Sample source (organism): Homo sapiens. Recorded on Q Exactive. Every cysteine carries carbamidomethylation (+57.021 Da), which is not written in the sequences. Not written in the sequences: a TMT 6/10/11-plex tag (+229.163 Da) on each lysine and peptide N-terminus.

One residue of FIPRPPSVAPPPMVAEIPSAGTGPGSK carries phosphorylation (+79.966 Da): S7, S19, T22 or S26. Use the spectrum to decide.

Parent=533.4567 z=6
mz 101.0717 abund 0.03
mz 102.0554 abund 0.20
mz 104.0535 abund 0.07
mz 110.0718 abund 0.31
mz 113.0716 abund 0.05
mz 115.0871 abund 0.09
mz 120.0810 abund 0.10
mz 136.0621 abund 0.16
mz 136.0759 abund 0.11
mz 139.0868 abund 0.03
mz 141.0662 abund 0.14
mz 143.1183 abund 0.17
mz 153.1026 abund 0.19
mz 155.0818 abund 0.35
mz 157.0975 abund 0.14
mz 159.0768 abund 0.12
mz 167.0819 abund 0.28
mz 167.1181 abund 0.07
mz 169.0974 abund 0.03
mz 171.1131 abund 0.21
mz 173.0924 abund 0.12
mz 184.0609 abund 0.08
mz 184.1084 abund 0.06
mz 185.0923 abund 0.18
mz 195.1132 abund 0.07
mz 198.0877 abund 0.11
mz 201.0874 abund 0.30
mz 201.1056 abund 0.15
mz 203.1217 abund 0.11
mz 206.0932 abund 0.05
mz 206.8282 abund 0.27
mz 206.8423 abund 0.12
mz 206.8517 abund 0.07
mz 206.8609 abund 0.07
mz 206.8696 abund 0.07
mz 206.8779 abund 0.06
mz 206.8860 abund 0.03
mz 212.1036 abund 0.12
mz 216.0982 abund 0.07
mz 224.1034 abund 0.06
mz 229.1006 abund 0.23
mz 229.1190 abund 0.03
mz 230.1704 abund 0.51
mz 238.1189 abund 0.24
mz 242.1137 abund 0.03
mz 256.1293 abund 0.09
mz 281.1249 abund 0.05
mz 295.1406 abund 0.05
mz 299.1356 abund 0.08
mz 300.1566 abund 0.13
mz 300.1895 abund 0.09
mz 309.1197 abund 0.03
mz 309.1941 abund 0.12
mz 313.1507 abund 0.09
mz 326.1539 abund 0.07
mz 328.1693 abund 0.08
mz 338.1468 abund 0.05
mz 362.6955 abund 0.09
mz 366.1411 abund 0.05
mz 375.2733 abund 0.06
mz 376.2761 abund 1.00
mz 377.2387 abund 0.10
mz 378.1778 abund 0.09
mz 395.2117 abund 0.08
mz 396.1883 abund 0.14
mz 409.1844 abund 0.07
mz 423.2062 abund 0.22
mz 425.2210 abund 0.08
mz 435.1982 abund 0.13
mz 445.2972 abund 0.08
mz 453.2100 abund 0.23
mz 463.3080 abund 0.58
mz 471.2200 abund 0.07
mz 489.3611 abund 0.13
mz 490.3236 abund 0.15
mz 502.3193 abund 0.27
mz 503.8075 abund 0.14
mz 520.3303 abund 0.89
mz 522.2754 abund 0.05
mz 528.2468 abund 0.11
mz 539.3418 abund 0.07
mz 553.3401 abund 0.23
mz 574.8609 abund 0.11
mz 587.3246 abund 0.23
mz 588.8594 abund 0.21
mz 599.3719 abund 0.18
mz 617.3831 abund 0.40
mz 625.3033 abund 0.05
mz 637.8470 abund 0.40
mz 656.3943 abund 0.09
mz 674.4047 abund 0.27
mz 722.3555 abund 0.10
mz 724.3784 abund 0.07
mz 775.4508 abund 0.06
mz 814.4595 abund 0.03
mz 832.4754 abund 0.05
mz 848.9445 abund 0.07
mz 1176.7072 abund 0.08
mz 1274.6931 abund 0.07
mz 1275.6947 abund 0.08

The modified site is S7, giving FIPRPPS[Phospho]VAPPPMVAEIPSAGTGPGSK. b9^2+ at 637.8470, b13^2+ at 848.9445 and b9 at 1274.6931 will fit S7 but will not fit S19. The observation of b9^2+ at 637.8470, b13^2+ at 848.9445 and b9 at 1274.6931 is consistent with S7 and inconsistent with T22. When tested against y2 at 463.3080, y3 at 520.3303 and b9^2+ at 637.8470, the placement at S7 holds and the placement at S26 does not.

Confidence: confident, 99%
Annotated peaks: 102.0554 (imm(E)), 104.0535 (imm(M)), 120.0810 (imm(F)), 198.0877 (SAG-H2O internal), 212.1036 (GPG internal), 216.0982 (SAG internal), 224.1034 (PGS-H2O internal), 230.1704 (cleaved tag), 238.1189 (PSA-H2O internal), 242.1137 (PGS internal), 256.1293 (PSA internal), 299.1356 (GPGS internal), 300.1566 (VAE internal), 300.1895 (y4-H2O^2+), 309.1941 (y4^2+), 313.1507 (PSAG internal), 326.1539 (PPM internal), 328.1693 (PMV internal), 376.2761 (y1), 377.2387 (b1), 423.2062 (PPPM internal), 425.2210 (PPMV internal), 445.2972 (y2-H2O), 463.3080 (y2), 471.2200 (PSAGTG internal), 490.3236 (b2), 502.3193 (y3-H2O), 503.8075 (b7-H3PO4^2+), 520.3303 (y3), 522.2754 (PPPMV internal), 528.2468 (PMVAE internal), 553.3401 (b8-H3PO4^2+), 588.8594 (b9-H3PO4^2+), 599.3719 (y4-H2O), 617.3831 (y4), 625.3033 (PPMVAE internal), 637.8470 (b9^2+), 656.3943 (y5-H2O), 674.4047 (y5), 775.4508 (y6), 814.4595 (y7-H2O), 832.4754 (y7), 848.9445 (b13^2+), 1176.7072 (b9-H3PO4), 1274.6931 (b9), 1275.6947 (b9 isotope)